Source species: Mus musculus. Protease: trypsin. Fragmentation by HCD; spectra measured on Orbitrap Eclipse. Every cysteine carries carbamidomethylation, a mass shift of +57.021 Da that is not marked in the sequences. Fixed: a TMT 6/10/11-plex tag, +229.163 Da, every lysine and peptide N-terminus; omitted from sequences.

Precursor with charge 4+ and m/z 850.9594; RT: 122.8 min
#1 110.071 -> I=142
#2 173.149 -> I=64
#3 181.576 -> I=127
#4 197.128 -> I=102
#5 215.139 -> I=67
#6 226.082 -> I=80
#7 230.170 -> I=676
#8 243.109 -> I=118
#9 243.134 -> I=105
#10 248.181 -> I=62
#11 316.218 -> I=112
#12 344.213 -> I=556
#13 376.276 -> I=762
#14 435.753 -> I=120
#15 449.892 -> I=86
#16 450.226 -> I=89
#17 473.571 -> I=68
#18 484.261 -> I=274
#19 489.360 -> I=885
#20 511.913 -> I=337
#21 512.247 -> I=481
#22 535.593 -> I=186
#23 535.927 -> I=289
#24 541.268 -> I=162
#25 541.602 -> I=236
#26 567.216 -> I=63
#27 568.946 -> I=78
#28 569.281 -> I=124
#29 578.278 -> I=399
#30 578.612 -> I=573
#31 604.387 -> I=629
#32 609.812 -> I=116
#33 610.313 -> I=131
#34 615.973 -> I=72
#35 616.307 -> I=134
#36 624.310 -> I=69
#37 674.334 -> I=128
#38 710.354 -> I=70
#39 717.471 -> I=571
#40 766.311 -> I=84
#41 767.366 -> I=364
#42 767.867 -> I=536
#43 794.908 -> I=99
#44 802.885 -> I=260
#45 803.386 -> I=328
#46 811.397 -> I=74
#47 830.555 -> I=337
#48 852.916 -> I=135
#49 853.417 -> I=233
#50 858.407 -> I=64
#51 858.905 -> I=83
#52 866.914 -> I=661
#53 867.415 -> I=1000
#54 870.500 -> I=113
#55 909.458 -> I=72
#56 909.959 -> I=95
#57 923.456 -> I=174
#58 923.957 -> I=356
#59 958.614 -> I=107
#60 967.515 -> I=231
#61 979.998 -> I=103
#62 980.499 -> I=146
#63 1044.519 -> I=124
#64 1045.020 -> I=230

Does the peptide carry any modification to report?
Yes, deamidation on N7.

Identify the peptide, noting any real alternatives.
1. NPPSARN(deam)GGHEADAQILELNQQLLDLK	95%

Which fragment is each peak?
867.415 (b15²⁺ M+1) | 489.360 (y2) | 376.276 (y1) | 230.170 (whole tag) | 866.914 (b15²⁺) | 604.387 (y3) | 578.612 (b15³⁺ M+1) | 717.471 (y4) | 344.213 (b1) | 767.867 (b13²⁺ M+1) | 512.247 (b13³⁺ M+1) | 578.278 (b15³⁺) | 767.366 (b13²⁺) | 923.957 (b16²⁺ M+1) | 511.913 (b13³⁺) | 830.555 (y5) | 803.386 (b14²⁺ M+1) | 535.927 (b14³⁺ M+1) | 484.261 (b7²⁺) | 802.885 (b14²⁺) | 967.515 (b7) | 1045.020 (b18²⁺ M+1) | 535.593 (b14³⁺) | 923.456 (b16²⁺) | 980.499 (b17²⁺ M+1) | 110.071 (imm(H)) | 616.307 (b16³⁺ M+1) | 610.313 (b10²⁺ M+1) | 674.334 (b11²⁺) | 1044.519 (b18²⁺) | 243.109 (internal NQ) | 609.812 (b10²⁺) | 316.218 (a1) | 958.614 (y6) | 243.134 (internal LE) | 979.998 (b17²⁺) | 450.226 (b11³⁺ M+1) | 449.892 (b11³⁺) | 858.905 (b15-NH3²⁺ M+1) | 615.973 (b16³⁺) | 624.310 (internal PPSARN(deam)) | 473.571 (b12³⁺) | 215.139 (internal LE-CO) | 858.407 (b15-NH3²⁺)

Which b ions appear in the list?
b1, b7, b10, b11, b12, b13, b14, b15, b16, b17 and b18.